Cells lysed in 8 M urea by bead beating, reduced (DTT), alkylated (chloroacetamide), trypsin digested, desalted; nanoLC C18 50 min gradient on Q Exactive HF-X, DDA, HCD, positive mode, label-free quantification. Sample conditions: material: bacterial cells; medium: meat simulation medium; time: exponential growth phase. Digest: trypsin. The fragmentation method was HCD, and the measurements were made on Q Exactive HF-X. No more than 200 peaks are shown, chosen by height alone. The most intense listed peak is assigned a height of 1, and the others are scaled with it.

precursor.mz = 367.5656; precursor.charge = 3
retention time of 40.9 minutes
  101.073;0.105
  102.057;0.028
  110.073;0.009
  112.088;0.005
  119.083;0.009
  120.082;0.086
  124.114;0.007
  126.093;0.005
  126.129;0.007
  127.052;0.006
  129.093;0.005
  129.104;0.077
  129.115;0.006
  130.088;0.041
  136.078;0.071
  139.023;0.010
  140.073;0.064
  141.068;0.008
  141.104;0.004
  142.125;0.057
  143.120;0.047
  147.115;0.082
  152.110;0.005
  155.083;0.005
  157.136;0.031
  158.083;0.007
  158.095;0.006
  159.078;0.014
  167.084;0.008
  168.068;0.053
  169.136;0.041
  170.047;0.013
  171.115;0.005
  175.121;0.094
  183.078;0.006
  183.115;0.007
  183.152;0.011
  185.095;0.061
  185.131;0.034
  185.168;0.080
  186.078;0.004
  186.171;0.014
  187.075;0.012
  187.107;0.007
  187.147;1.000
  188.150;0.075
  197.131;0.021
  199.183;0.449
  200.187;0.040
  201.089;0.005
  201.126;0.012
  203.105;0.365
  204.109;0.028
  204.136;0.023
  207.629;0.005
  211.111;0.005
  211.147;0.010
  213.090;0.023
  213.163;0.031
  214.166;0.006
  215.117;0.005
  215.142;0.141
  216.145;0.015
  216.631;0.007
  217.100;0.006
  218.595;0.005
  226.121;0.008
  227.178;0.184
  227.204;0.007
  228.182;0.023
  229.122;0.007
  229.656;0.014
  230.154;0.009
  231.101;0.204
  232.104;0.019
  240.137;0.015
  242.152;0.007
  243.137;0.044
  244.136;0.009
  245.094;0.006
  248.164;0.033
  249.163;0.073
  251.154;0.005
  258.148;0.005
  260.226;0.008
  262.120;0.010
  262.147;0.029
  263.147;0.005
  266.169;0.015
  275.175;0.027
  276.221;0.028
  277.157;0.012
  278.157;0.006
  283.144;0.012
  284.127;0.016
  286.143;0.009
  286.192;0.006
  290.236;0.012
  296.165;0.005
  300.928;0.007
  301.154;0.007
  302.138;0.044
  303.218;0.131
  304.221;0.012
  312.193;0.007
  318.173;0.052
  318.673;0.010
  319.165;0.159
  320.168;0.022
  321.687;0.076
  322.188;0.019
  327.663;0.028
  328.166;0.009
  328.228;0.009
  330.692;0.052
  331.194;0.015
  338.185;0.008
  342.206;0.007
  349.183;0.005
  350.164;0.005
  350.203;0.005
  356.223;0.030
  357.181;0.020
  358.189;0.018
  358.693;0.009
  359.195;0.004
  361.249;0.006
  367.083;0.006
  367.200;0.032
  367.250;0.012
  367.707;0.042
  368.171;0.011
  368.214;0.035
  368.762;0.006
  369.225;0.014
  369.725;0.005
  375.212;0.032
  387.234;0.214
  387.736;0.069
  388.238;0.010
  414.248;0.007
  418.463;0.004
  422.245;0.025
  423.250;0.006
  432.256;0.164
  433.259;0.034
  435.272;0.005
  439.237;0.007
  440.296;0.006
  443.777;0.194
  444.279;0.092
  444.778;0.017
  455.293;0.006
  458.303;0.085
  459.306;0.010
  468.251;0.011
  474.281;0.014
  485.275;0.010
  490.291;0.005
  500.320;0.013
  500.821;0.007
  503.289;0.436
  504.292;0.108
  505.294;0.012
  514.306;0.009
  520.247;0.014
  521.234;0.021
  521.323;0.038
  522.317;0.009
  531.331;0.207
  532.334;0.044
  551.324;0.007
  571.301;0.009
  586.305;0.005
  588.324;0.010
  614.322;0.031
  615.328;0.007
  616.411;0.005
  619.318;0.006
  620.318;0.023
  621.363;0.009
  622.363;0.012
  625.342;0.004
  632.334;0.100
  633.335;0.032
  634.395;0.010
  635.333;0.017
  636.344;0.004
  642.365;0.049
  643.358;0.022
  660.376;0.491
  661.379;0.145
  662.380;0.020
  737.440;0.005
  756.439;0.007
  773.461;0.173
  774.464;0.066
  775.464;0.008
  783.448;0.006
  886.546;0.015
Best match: TILLEVEKR (99%)
Modifications: none | Monoisotopic mass: 1099.6601 Da | Error: +13.5 ppm | Intensity explained: 52% | Order not shown by the fragments: V6-E7
Assigned peaks: 187.15 (a2+), 660.38 (y5+), 199.18 (internal IL-CO), 387.23 (y6++), 531.33 (y4+), 443.78 (y7++), 227.18 (internal IL), 773.46 (y6+), 661.38 (y5+ isotope), 215.14 (b2+), 303.22 (y2+), 175.12 (y1+), 444.28 (y7++ isotope), 321.69 (y5-H2O++), 188.15 (a2+ isotope), 387.74 (y6++ isotope), 774.46 (y6+ isotope), 330.69 (y5++), 642.37 (y5-H2O+), 243.14 (internal LE), 532.33 (y4+ isotope), 200.19 (internal IL-CO isotope), 356.22 (internal LLE), 102.06 (imm E), 228.18 (internal IL isotope), 197.13 (b2-H2O+), 662.38 (y5+ 2nd isotope), 322.19 (y5-H2O++ isotope), 444.78 (y7++ 2nd isotope), 266.17 (y4++), 240.14 (internal EK-H2O), 331.19 (y5++ isotope), 216.15 (b2+ isotope), 886.55 (y7+), 500.32 (y8++), 304.22 (y2+ isotope), 201.13 (internal EV-CO), 388.24 (y6++ 2nd isotope), 230.15 (internal EK-CO), 514.31 (y4-NH3+), 328.23 (b3+), 775.46 (y6+ 2nd isotope), 229.12 (internal EV), 500.82 (y8++ isotope), 414.25 (y3-H2O+), 756.44 (y6-NH3+), 342.21 (internal LEV), 158.10 (y1-NH3+), 286.19 (y2-NH3+), 455.29 (internal LLEV), 129.12 (imm R), 207.63 (y3-H2O++), 211.11 (internal EV-H2O), 112.09 (imm R-NH3), 258.15 (internal EK)